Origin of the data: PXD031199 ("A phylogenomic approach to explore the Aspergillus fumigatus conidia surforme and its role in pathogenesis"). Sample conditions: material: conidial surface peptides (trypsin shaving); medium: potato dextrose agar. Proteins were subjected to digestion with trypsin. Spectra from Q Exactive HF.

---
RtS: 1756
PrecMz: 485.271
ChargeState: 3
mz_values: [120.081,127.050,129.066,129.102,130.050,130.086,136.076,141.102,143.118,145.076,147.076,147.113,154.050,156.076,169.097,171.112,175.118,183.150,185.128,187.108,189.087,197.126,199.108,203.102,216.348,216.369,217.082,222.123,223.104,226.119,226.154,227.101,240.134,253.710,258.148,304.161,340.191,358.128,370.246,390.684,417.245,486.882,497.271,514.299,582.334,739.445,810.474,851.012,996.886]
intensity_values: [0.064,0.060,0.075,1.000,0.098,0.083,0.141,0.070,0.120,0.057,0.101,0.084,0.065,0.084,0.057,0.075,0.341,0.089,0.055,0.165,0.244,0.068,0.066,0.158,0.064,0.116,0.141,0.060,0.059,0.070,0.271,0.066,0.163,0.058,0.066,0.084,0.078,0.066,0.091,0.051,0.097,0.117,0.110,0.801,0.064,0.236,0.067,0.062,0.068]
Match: SEEKGLAPKPLER, 0.99
Molecular formula: C63H108N18O21
Calculated mass: 1452.7936 Da
Backbone bonds with an ion: 6 of 12
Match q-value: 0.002
Specificity: one end was not made by the enzyme
Matched peaks:
- y1, 175.118
- a2, 189.087
- b2, 217.082
- y2, 304.161
- KGLA internal, 370.246
- y3, 417.245
- y4-NH3, 497.271
- y4, 514.299
- y6, 739.445